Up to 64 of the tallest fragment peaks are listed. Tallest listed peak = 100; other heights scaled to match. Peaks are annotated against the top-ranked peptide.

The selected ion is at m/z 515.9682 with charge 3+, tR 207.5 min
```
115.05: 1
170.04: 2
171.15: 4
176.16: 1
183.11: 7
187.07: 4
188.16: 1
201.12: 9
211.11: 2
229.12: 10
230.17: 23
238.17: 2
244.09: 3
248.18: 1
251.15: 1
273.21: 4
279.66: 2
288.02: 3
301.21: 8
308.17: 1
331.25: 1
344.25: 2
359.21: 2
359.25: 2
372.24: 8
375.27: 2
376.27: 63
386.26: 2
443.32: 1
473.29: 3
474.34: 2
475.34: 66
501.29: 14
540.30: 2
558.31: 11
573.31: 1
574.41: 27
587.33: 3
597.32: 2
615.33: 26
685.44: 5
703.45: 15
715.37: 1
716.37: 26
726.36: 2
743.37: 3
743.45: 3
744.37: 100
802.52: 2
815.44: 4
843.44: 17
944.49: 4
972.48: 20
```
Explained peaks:
376.27 → y_1
475.34 → y_2
238.17 → y_2 2+
574.41 → y_3
703.45 → y_4
802.52 → y_5
301.21 → b_1
372.24 → b_2
501.29 → b_3
558.31 → b_4
615.33 → b_5
744.37 → b_6
843.44 → b_7
972.48 → b_8
359.25 → y_1-NH3
685.44 → y_4-H2O
540.30 → b_4-H2O
597.32 → b_5-H2O
726.36 → b_6-H2O
273.21 → a_1
344.25 → a_2
473.29 → a_3
587.33 → a_5
716.37 → a_6
815.44 → a_7
944.49 → a_8
115.05 → internal GG
187.07 → internal EG
201.12 → internal EV-CO
211.11 → internal EV-H2O
229.12 → internal EV
244.09 → internal EGG
230.17 → whole tag
Call: (+229.16)-AAEGGEVEVVK(+229.16) (prob. 99%)
Chemical formula: C62[13C]8H118N14[15N]2O22
Calculated monoisotopic mass: 1544.8816 Da
Explained intensity: 92%
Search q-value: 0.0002
Observed mass: 1544.883 Da

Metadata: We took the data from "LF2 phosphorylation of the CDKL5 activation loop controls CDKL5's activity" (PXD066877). The sample under study is from Chlamydomonas reinhardtii. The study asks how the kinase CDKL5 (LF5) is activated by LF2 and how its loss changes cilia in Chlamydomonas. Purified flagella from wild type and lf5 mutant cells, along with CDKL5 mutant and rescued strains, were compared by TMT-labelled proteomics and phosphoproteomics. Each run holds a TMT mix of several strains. Recorded for this sample: method: TMT 6-plex, Q Exactive Plus. Proteins were cut into peptides with trypsin. Fragmentation method: HCD.